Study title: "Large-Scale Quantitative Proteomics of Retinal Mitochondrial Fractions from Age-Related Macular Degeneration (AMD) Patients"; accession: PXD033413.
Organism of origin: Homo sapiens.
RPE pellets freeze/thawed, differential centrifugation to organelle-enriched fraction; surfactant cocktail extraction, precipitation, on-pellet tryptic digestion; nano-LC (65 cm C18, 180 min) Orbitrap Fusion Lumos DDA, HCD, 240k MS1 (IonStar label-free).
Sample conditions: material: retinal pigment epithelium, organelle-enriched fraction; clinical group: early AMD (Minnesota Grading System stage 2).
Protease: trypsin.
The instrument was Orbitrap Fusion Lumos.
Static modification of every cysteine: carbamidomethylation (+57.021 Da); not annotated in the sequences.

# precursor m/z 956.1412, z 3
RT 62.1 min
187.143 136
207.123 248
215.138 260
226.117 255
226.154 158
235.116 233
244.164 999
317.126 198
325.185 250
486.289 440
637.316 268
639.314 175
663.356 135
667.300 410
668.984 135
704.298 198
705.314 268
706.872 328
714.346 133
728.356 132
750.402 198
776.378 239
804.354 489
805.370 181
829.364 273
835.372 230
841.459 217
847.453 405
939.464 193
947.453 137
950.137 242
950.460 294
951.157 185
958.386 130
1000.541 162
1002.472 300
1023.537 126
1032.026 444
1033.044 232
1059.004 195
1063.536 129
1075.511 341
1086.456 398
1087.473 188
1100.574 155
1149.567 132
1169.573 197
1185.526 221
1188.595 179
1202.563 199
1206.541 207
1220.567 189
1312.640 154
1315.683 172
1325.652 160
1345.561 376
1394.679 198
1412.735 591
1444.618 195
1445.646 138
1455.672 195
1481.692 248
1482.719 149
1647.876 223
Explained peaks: 207.123 HP-CO internal | 215.138 a2 | 226.154 y2-H2O | 235.116 HP internal | 244.164 y2 | 637.316 y5 | 667.300 b6 | 706.872 y12 2+ | 750.402 y6 | 776.378 b14 2+ | 804.354 b7 | 950.137 p-H2O 3+ | 950.460 p-NH3 3+ | 1000.541 y8 | 1002.472 b18 2+ | 1032.026 y18 2+ | 1059.004 b19 2+ | 1202.563 b11-H2O | 1220.567 b11 | 1312.640 y23 2+ | 1315.683 y11 | 1412.735 y12
Putative peptide: ELESAHHPFTAPHPSDIHLLYTEPK 90%
Molecular formula: C131H192N34O39
Monoisotopic mass: 2865.4086 Da
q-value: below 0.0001
Protein match: Aspartate--tRNA ligase, mitochondrial (DARS2, Q6PI48)
Position in protein: 496-520
Order taken from the database: E1-L2, E3-H6, P8-A11, P12-H13, S15-I17, Y21-E23, P24-K25
Looks chimeric with: GMQLSGSTSNTPYTPLEK (2+), giving 317.126 b3 | 486.289 y4 | 847.453 y7 | 1149.567 y10 | 1394.679 y13